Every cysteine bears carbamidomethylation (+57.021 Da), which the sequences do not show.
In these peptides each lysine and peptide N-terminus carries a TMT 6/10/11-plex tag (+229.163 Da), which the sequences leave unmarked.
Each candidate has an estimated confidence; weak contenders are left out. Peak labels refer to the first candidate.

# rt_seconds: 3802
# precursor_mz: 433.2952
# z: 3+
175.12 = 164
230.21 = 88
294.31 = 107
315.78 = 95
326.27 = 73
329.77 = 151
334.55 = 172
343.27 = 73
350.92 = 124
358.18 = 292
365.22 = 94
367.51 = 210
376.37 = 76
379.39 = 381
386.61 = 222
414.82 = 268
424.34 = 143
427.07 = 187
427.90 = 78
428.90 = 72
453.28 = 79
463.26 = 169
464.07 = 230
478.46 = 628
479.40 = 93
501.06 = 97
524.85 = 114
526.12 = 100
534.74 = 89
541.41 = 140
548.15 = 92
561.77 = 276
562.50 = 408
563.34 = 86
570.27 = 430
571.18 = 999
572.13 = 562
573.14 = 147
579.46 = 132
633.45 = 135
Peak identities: {"y1": 175.12, "y3": 343.27, "y5": 541.41, "b1 2+": 294.31, "b2 2+": 329.77, "b3 2+": 379.39, "b5 2+": 478.46, "b7 2+": 562.50, "y3-NH3": 326.27}
Best hit: KAVVVPAR, probability 98%
Modifications: only the fixed ones
Chemical formula: C54[13C]8H110N14[15N]2O13
Precursor error: -0.7 ppm
Species: Homo sapiens
Order taken from the database: P6-A7

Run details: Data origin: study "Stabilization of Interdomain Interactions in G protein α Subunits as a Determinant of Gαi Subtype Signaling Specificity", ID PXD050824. Sample source (organism): Homo sapiens. The enzyme used for digestion was trypsin. The peptide ions were fragmented by CID; the mass spectrometer was Orbitrap Fusion. Expect fragment mass errors of up to 0.5 m/z.